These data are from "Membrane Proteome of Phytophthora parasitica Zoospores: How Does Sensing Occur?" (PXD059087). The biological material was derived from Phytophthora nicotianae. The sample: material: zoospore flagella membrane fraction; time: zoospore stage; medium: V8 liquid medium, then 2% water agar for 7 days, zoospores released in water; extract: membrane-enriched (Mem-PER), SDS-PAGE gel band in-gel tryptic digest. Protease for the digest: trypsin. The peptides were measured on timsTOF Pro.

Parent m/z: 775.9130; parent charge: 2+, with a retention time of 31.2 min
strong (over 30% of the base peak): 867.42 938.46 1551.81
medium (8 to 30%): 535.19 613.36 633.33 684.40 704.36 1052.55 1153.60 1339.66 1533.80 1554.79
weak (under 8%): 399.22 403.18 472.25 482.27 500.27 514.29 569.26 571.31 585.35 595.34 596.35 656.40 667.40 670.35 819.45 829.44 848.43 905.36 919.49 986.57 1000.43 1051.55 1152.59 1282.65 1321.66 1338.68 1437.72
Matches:
  LVGETLAYATELDR, probability 99%
Modifications: none
Chemical formula: C68H111N17O24
Share of listed intensity explained: 37%
Backbone bonds with an ion: 7 of 13
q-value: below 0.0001
Measured neutral mass: 1549.811 Da
Labelled peaks: 399.22 (b4) | 482.27 (b5-18) | 500.27 (b5) | 613.36 (b6) | 633.33 (y5) | 656.40 (a7) | 684.40 (b7) | 704.36 (y6) | 829.44 (b8-18) | 867.42 (y7) | 938.46 (y8) | 1051.55 (y9) | 1152.59 (y10) | 1437.72 (y13)